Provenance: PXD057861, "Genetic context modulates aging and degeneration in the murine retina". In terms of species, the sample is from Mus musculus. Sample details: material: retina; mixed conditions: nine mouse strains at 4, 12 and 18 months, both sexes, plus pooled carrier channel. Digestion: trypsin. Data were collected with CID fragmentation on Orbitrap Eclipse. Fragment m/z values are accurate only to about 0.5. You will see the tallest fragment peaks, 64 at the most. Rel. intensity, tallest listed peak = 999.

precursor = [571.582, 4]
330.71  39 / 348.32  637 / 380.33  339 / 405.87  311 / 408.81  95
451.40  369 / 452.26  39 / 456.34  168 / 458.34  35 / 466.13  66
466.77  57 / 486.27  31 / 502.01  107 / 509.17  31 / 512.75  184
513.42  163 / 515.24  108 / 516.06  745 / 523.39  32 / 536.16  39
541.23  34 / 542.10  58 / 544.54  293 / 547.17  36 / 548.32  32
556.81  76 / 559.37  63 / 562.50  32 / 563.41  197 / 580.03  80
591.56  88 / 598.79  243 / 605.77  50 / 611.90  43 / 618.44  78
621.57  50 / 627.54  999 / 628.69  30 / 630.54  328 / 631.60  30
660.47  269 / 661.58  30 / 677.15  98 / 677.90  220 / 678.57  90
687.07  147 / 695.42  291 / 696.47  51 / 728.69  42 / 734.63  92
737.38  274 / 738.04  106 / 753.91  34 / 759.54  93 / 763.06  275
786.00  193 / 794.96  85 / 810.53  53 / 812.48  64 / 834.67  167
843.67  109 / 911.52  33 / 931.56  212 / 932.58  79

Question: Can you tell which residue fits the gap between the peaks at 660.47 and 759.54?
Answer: Between the peaks lies a gap of 99.07, matching valine (V), for which the residue mass is 99.07.

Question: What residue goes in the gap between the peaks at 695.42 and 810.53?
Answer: They sit 115.11 apart, and that matches aspartate (D) (residue mass 115.03).

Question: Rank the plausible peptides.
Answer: {"(tmtpro)-EILVGDVGATITDPFK(tmtpro)": "99%"}

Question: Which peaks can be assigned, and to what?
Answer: 627.54 y9(2+), 516.06 b7(2+), 348.32 y3(2+), 451.40 y1, 380.33 b4(2+), 630.54 b10(2+), 405.87 y4(2+), 544.54 b8(2+), 695.42 y3, 763.06 y12(2+), 737.38 b12(2+), 660.47 b3, 598.79 y8(2+), 677.90 b11-H2O(2+), 931.56 b6, 563.41 y7(2+), 786.00 b13-H2O(2+), 456.34 y5(2+), 834.67 b14-H2O(2+), 687.07 b11(2+), 843.67 b14(2+), 677.15 y10(2+), 759.54 b4, 734.63 y11(2+), 794.96 b13(2+), 932.58 b6 M+1, 812.48 y13(2+), 810.53 y4, 696.47 y3 M+1, 452.26 y1 M+1, 911.52 y5, 661.58 b3 M+1

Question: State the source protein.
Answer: Destrin (Dstn, Q9R0P5), residues 54 to 69.

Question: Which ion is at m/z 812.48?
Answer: Peak at m/z 812.48, assigned y13(2+): the last 13 residues (VGDVGATITDPFK), charge 2+.

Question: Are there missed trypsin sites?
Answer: Zero.

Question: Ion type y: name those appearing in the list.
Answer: y1, y3, y4, y5, y7, y8, y9, y10, y11, y12 and y13.